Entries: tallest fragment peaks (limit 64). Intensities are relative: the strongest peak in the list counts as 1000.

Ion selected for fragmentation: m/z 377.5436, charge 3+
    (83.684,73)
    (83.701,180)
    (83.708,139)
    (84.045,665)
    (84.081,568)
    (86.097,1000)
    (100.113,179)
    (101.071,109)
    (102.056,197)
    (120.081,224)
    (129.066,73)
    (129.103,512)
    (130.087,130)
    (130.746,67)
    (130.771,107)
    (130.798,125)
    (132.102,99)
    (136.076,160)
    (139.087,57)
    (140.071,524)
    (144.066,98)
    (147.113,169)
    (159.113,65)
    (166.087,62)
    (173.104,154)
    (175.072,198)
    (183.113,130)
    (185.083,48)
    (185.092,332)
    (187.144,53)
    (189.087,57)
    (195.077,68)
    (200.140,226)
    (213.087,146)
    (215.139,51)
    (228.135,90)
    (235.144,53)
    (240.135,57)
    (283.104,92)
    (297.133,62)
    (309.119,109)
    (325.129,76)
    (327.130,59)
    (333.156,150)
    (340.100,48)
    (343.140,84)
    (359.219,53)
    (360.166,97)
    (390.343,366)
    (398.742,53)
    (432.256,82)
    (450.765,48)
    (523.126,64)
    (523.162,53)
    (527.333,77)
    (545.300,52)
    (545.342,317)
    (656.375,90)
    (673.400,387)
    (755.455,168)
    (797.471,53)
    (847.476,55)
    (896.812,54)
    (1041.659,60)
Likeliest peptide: ETNLQLREK - confident
Modifications: none
Molecular formula: C47H83N15O17
Calculated monoisotopic mass: 1129.6091 Da
Precursor error: -0.1 ppm
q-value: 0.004
Observed mass: 1129.609 Da
Matched peaks:
Imm-E-H2O	84.045
Imm-K-NH3	84.081
Imm-L/I	86.097
Imm-Q	101.071
a1	102.056
y1-H2O	129.103
y1-NH3	130.087
y1	147.113
b2-H2O	213.087
b3-H2O	327.130
y3	432.256
y7++	450.765
y4-H2O	527.333
y4	545.342
y5-NH3	656.375
y5	673.400

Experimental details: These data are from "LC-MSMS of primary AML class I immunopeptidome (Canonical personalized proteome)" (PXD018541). The material is from Homo sapiens. Conditions of this sample: material: leukemic blasts; clinical group: acute myeloid leukemia; extract: MHC class I peptides. No protease was used to prepare these peptides. Spectrometer: Q Exactive HF.